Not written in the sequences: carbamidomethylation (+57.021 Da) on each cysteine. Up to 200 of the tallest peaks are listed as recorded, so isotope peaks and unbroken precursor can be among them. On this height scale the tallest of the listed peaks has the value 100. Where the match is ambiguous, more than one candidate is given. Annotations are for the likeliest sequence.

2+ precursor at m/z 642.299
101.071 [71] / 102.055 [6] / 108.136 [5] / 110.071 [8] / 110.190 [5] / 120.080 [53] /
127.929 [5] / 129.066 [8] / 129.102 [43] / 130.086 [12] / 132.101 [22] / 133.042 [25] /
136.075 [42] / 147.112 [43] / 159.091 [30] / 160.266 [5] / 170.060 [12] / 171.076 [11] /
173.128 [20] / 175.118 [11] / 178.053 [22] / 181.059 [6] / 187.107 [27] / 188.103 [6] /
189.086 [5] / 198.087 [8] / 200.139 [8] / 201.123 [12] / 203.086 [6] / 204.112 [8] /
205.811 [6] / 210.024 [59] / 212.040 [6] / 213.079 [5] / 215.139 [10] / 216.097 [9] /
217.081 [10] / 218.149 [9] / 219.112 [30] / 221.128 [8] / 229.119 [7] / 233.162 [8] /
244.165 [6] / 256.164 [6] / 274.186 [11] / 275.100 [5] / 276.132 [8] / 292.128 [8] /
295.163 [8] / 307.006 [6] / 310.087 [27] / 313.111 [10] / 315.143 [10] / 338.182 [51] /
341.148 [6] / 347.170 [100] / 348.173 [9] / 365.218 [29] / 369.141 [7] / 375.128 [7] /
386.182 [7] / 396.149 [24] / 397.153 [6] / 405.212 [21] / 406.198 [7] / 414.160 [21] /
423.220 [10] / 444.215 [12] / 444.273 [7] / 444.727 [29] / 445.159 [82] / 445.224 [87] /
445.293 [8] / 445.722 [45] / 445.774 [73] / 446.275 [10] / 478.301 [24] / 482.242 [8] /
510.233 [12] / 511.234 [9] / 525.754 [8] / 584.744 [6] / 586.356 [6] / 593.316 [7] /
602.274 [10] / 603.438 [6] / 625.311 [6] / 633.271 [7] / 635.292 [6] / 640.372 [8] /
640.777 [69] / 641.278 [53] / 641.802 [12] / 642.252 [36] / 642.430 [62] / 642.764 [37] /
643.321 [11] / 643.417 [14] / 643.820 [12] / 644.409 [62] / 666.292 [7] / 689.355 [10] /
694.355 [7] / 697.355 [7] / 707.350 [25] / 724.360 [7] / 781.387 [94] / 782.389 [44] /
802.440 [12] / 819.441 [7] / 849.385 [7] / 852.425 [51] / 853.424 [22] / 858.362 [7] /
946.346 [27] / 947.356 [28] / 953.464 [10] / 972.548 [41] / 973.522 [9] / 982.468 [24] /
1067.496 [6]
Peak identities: 147.112 (y1+); 218.149 (y2+); 365.218 (y3+); 478.301 (y4+); 724.360 (y6+); 781.387 (y7+); 852.425 (y8+); 953.464 (y9+); 217.081 (b2+); 129.102 (y1-H2O+); 130.086 (y1-NH3+); 200.139 (y2-H2O+); 201.123 (y2-NH3+); 707.350 (y6-NH3+); 525.754 (y10-NH3++); 313.111 (b3-H2O+); 414.160 (b4-H2O+); 102.055 (a1+); 189.086 (a2+); 375.128 (internal-AGMD); 120.080 (immonium F); 782.389 (y7+ isotope); 853.424 (y8+ isotope)
Peptide call: ESNTAGMDIFAK
Confidence: 0.99
Mods: none
Chemical formula: C54H86N14O20S
Calculated mass: 1282.5864 Da
Intensity explained: 23%
Cleavages seen: 9 of 11
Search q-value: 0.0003
Protein match: Chloride intracellular channel protein 4 (CLIC4, Q9Y696)
Residues: 113-124
Neutral mass: 1282.583 Da
Termini: one end was not made by the enzyme
Order not shown by the fragments: E1-S2, M7-D8

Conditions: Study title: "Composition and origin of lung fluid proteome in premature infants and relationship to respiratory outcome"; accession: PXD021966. This one is from Homo sapiens. Sample details: material: tracheal aspirate; clinical group: intubated premature infant with lung injury. Cleaved with trypsin. Fragmentation: HCD; instrument: Q Exactive.